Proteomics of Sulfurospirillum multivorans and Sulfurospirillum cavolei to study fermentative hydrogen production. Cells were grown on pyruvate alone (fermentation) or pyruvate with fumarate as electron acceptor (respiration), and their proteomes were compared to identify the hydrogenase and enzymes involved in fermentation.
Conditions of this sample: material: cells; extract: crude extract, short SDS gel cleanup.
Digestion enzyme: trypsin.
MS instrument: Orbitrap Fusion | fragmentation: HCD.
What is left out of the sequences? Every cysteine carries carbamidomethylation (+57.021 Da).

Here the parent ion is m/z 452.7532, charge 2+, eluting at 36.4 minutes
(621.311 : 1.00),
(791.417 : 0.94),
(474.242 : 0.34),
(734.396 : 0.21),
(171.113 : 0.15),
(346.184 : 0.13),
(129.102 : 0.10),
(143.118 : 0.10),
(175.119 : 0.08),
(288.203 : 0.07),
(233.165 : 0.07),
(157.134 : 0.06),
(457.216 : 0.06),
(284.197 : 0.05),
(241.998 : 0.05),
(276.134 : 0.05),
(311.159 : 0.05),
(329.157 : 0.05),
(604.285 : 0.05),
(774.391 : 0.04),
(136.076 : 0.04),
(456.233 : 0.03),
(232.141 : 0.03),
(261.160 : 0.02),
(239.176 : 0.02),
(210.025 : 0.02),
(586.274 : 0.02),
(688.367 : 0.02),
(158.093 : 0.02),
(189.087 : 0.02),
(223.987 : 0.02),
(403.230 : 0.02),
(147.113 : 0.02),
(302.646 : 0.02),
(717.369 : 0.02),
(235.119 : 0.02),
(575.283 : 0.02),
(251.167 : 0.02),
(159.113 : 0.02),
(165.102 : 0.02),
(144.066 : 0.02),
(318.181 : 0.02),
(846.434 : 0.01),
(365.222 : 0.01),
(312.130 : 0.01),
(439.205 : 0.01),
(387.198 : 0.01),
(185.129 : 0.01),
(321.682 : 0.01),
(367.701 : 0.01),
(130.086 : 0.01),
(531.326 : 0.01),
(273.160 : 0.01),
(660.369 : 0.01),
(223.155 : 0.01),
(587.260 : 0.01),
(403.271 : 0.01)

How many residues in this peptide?
Residue count: 8.

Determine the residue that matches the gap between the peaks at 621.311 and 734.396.
Here the gap is 113.085, a match for leucine or isoleucine (L/I) with its residue mass of 113.084.

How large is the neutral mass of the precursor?
The calculation (m/z − 1.00728) × 2 returns 903.492 Da.

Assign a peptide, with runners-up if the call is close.
IGIFQNGR
Confidence: secure

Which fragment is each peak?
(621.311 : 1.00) y5,
(791.417 : 0.94) y7,
(474.242 : 0.34) y4,
(734.396 : 0.21) y6,
(171.113 : 0.15) b2,
(346.184 : 0.13) y3,
(129.102 : 0.10) ?,
(143.118 : 0.10) a2,
(175.119 : 0.08) y1,
(288.203 : 0.07) ?,
(233.165 : 0.07) IF-28 internal,
(157.134 : 0.06) ?,
(457.216 : 0.06) y4-17,
(284.197 : 0.05) b3,
(241.998 : 0.05) ?,
(276.134 : 0.05) FQ internal,
(311.159 : 0.05) y5(2+),
(329.157 : 0.05) y3-17,
(604.285 : 0.05) y5-17,
(774.391 : 0.04) y7-17,
(136.076 : 0.04) ?,
(456.233 : 0.03) y4-18,
(232.141 : 0.03) y2,
(261.160 : 0.02) IF internal,
(239.176 : 0.02) ?,
(210.025 : 0.02) ?,
(586.274 : 0.02) ?,
(688.367 : 0.02) ?,
(158.093 : 0.02) y1-17,
(189.087 : 0.02) ?,
(223.987 : 0.02) ?,
(403.230 : 0.02) ?,
(147.113 : 0.02) ?,
(302.646 : 0.02) y5-17(2+),
(717.369 : 0.02) y6-17,
(235.119 : 0.02) ?,
(575.283 : 0.02) ?,
(251.167 : 0.02) ?,
(159.113 : 0.02) ?,
(165.102 : 0.02) ?,
(144.066 : 0.02) ?,
(318.181 : 0.02) GIF internal,
(846.434 : 0.01) ?,
(365.222 : 0.01) ?,
(312.130 : 0.01) ?,
(439.205 : 0.01) ?,
(387.198 : 0.01) ?,
(185.129 : 0.01) ?,
(321.682 : 0.01) ?,
(367.701 : 0.01) y6(2+),
(130.086 : 0.01) ?,
(531.326 : 0.01) ?,
(273.160 : 0.01) ?,
(660.369 : 0.01) ?,
(223.155 : 0.01) ?,
(587.260 : 0.01) ?,
(403.271 : 0.01) ?

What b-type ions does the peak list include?
b2 and b3.

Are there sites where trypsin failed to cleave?
No.